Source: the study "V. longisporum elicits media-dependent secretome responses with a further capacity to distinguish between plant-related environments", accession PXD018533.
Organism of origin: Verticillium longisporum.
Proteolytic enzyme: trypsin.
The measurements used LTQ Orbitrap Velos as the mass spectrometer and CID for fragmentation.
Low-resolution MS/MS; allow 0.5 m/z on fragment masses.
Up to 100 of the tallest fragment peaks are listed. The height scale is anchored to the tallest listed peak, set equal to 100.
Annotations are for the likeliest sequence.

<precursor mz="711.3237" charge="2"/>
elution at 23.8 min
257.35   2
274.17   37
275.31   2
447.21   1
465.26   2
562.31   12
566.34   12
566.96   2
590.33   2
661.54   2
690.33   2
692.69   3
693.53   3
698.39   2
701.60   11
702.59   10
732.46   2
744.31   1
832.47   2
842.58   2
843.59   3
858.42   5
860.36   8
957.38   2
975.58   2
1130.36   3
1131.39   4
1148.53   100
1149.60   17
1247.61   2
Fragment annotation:
274.17  y(2)
590.33  y(5)
732.46  y(7)
860.36  y(8)
975.58  y(9)
566.34  y(10)++
562.31  b(4)
690.33  b(5)
832.47  b(7)
1148.53  b(10)
1247.61  b(11)
257.35  y(2)-NH3
843.59  y(8)-NH3
1130.36  b(10)-H2O
1149.60  b(10) M+1
Candidates, best first:
1) [Formyl]-FDRDQAANSDVR - 0.90
Elemental formula: C57H88N20O23
Monoisotopic mass: 1420.6331 Da
Error: -0.2 ppm
Intensity explained: 80%
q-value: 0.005
Residues whose order the peaks leave open: F1-D2, N8-D10